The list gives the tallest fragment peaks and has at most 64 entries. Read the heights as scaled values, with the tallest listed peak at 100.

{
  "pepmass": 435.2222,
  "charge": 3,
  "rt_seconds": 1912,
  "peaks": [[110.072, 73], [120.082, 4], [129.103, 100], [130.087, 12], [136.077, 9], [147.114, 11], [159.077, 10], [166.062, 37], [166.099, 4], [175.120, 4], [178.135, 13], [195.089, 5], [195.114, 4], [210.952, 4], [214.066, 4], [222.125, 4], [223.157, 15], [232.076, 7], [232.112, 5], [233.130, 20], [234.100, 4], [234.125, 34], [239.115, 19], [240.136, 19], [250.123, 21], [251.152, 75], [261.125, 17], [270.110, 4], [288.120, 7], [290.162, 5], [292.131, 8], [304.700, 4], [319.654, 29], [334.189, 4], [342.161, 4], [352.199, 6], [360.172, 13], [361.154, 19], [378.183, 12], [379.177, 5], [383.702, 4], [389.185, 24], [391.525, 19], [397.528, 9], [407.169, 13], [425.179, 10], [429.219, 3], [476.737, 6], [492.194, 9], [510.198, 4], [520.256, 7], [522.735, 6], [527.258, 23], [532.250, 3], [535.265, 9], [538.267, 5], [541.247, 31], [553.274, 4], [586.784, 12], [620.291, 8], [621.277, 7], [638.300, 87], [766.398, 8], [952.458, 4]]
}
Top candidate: LHTGEKPYAC[+57.0215]K (low); else IHTGEKPYAC[+57.0215]K (low)
Assigned peaks, assuming the first: 110.072 is imm H; 129.103 is y1-H2O; 130.087 is y1-NH3; 136.077 is imm Y; 147.114 is y1; 159.077 is internal-TG; 223.157 is a2; 232.076 is internal-AC[+57.0215]; 233.130 is internal-PY-CO; 239.115 is internal-HT; 251.152 is b2; 261.125 is internal-PY; 270.110 is internal-TGE-H2O; 288.120 is internal-TGE; 319.654 is y5(2+); 334.189 is b3-H2O; 352.199 is b3; 360.172 is y3-H2O; 361.154 is y3-NH3; 378.183 is y3; 383.702 is y6(2+); 397.528 is y10(3+); 425.179 is internal-HTGE; 429.219 is parent-H2O(3+); 476.737 is y8(2+); 492.194 is internal-PYAC[+57.0215]; 520.256 is b5-H2O; 527.258 is y9(2+); 538.267 is b5; 541.247 is y4; 586.784 is y10-H2O(2+); 621.277 is y5-NH3; 638.300 is y5; 766.398 is y6; 952.458 is y8

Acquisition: The sample originates from Homo sapiens. Peptides were produced with trypsin as the protease. Which fragmentation method? HCD.